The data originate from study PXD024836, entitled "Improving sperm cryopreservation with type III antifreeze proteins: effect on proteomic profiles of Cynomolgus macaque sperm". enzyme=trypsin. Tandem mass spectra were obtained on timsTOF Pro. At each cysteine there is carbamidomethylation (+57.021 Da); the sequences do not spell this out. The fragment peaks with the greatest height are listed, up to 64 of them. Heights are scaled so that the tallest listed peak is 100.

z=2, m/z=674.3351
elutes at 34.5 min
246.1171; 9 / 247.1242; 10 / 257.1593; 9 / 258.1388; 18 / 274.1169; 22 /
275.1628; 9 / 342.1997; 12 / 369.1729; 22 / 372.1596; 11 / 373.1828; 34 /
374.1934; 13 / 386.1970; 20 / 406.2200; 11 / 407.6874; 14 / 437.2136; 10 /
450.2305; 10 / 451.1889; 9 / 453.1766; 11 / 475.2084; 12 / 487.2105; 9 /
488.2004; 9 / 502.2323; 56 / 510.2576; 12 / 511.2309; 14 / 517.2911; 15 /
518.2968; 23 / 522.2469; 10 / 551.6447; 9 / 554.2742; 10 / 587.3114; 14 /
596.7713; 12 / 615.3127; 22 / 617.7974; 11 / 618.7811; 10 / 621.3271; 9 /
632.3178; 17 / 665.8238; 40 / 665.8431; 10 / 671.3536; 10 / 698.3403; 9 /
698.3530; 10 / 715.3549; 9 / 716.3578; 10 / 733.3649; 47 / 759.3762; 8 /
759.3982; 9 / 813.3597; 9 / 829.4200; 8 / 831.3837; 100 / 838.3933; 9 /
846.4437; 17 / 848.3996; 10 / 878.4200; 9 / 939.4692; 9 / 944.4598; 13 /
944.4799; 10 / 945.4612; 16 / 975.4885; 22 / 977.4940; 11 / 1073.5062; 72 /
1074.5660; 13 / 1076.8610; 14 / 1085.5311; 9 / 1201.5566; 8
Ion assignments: no ion series assigned
Proposed peptide: no peptide assigned
Measured neutral mass: 1346.656 Da